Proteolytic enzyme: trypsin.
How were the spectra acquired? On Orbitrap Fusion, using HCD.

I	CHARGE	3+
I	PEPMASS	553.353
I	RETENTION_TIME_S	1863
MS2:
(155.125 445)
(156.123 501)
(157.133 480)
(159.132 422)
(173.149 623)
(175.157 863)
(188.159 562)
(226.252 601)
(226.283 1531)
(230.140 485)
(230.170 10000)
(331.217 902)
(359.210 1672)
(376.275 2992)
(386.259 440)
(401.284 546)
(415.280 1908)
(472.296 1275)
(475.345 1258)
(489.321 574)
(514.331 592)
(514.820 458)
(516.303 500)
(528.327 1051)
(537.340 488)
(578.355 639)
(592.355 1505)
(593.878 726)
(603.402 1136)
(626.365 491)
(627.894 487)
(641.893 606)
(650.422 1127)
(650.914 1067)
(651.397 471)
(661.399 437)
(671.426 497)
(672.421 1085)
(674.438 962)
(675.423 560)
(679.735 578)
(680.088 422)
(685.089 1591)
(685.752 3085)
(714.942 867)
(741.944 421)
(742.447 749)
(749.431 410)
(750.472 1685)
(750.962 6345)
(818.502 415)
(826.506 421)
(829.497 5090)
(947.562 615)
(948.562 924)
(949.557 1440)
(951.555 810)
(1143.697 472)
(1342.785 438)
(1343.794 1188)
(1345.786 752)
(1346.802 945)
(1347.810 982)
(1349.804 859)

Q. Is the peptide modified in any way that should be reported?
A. Yes (a TMT 6/10/11-plex tag on the N-terminus, a TMT 6/10/11-plex tag on K3 and a TMT 6/10/11-plex tag on K8).

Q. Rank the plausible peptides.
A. (+229.16)-ELK(+229.16)PEQVK(+229.16)
Chance of being right: 0.99
Competing matches: n/a

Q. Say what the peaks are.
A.
376.275,y1
475.345,y2
603.402,y3
829.497,y5
593.878,y6++
650.422,y7++
359.210,b1
472.296,b2
415.280,b3++
528.327,b5++
592.355,b6++
641.893,b7++
331.217,a1
230.170,whole tag